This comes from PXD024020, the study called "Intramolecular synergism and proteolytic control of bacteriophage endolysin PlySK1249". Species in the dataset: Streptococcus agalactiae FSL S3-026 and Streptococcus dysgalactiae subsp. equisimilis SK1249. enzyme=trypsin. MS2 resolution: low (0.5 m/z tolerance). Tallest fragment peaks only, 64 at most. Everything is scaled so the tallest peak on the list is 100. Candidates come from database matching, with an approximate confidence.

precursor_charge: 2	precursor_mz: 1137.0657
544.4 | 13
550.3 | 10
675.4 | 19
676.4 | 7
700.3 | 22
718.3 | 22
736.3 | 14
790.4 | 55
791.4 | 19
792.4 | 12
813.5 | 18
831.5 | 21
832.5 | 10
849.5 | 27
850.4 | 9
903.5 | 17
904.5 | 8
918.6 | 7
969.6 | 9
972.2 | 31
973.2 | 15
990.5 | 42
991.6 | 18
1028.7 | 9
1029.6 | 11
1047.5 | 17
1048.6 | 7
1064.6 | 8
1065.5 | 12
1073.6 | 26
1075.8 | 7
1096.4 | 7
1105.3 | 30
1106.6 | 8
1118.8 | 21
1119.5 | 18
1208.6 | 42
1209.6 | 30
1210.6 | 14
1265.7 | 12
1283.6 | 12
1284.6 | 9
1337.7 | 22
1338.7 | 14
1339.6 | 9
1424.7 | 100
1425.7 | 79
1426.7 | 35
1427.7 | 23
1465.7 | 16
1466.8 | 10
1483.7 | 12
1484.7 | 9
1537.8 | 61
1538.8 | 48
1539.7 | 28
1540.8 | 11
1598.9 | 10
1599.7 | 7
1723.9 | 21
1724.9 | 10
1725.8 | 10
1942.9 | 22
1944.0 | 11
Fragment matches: 544.4 [y5+], 675.4 [y6+ +M], 790.4 [y7+ +D], 903.5 [y8+ +I], 990.5 [y9+ +S], 1208.6 [y11+ +AM[+15.9949]], 1337.7 [y12+ +E], 1424.7 [y13+ +S], 1537.8 [y14+ +I], 1723.9 [y16+ +SV], 969.6 [y18++ +TL], 550.3 [b5+], 736.3 [b7+ +SV], 849.5 [b8+ +I], 1065.5 [b10+ +SE], 1283.6 [b12+ +AM[+15.9949]], 1483.7 [b14+ +SI], 1598.9 [b15+ +D], 1942.9 [b18+ +MNV], 718.3 [b7-H2O+], 831.5 [b8-H2O+], 918.6 [b9-H2O+], 1047.5 [b10-H2O+], 1265.7 [b12-H2O+], 1465.7 [b14-H2O+], 676.4 [y6+ iso1], 791.4 [y7+ iso1], 832.5 [b8-H2O+ iso1], 850.4 [b8+ iso1], 904.5 [y8+ iso1], 991.6 [y9+ iso1], 1209.6 [y11+ iso1], 1284.6 [b12+ iso1], 1338.7 [y12+ iso1], 1425.7 [y13+ iso1], 1466.8 [b14-H2O+ iso1], 1484.7 [b14+ iso1], 1538.8 [y14+ iso1], 1599.7 [b15+ iso1], 1724.9 [y16+ iso1], 1944.0 [b18+ iso1]
Assignment: YGDTLSVISEAM[+15.9949]SIDMNVLAK
Confidence in the match: 90%
Calculated monoisotopic mass: 2272.0967 Da
Explained intensity: 71%
Bond coverage: 12 of 20
Precursor neutral mass: 2272.117 Da
Residues the ladder does not order: Y1-D3, T4-L5, S6-V7, A11-M12, N17-V18, L19-K21